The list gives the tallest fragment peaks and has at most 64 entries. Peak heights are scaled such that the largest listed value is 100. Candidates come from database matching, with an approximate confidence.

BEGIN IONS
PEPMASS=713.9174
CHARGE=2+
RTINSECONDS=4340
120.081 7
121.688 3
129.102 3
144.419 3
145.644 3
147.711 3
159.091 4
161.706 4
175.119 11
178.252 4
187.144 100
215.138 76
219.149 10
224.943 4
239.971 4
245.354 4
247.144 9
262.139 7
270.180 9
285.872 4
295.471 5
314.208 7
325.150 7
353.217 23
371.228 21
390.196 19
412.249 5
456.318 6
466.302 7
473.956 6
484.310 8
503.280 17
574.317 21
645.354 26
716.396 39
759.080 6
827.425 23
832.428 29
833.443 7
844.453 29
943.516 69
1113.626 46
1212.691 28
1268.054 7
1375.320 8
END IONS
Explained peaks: y1-H2O at 129.102; a2 at 187.144; b2 at 215.138; y2 at 262.139; internal LVG at 270.180; b3 at 314.208; b4-H2O at 353.217; b4 at 371.228; y3 at 390.196; a5 at 456.318; b5-H2O at 466.302; b5 at 484.310; y4 at 503.280; y5 at 574.317; y6 at 645.354; y7 at 716.396; y8-NH3 at 827.425; y8 at 844.453; y9 at 943.516; y11 at 1113.626; y12 at 1212.691
Best hit: TLVGIVQAAALQDK
Confidence: 99%
Modifications: none | Formula: C63H111N17O20 | Theoretical neutral mass: 1425.8191 Da | Matched intensity: 79% | Bonds covered: 11 of 13 | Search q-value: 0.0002 | Protein: Pyruvate-binding protein (THSYN_30795, A0A2K8UI93) | Species: Candidatus Thiodictyon | Neutral mass: 1425.820 Da | Residues the ladder does not order: T1-L2, D13-K14

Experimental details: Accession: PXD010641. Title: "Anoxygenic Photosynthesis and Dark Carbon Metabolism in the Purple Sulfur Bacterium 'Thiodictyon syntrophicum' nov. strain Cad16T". Sample from Candidatus Thiodictyon syntrophicum str. Cad16. Sample details: strain: Cad16T; genome: GCA_002813775.1; material: cells from in situ dialysis bag culture; medium: autotrophic Pfennig's medium II; setting: Lake Cadagno chemocline, in situ. Proteolysis: trypsin. Recorded with HCD fragmentation (instrument: Q Exactive).